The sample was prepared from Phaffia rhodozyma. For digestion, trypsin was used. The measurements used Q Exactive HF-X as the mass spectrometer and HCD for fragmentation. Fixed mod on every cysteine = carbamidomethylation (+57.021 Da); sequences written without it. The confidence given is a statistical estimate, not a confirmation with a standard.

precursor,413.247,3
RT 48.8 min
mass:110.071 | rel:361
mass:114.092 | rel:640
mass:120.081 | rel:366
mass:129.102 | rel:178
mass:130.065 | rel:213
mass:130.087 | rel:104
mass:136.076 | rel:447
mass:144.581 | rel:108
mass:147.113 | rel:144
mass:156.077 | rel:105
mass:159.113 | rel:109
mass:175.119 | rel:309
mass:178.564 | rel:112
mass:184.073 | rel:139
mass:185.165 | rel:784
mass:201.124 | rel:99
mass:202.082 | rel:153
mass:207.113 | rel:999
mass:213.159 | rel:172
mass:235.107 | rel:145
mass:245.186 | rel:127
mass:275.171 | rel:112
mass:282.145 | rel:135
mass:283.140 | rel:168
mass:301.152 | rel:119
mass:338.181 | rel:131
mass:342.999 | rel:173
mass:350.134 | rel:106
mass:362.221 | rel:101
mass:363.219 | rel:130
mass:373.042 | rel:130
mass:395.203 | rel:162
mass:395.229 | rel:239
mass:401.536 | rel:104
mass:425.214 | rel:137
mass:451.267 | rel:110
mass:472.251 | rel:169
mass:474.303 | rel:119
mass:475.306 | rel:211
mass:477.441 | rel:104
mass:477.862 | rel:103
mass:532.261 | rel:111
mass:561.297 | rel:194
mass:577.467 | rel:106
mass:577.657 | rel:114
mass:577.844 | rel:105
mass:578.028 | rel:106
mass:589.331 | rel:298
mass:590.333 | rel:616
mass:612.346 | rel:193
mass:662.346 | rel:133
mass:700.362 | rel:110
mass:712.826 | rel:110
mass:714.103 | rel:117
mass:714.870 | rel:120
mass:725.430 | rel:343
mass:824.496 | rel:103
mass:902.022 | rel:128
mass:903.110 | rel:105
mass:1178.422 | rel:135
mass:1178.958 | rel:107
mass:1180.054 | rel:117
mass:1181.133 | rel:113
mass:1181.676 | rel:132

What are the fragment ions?
147.113 (y1 +K); 275.171 (y3 +AG); 612.346 (y6 +THV); 725.430 (y7 +L); 363.219 (y7++); 824.496 (y8 +V); 213.159 (b2 +LV); 129.102 (y1-H2O); 130.087 (y1-NH3); 185.165 (a2); 110.071 (immonium H)

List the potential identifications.
- LVNSVLTHVAGK (confidence 99%)

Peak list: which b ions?
b2.

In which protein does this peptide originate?
Eukaryotic translation initiation factor 2 subunit alpha (A0A0F7SP08), residues 102 to 113.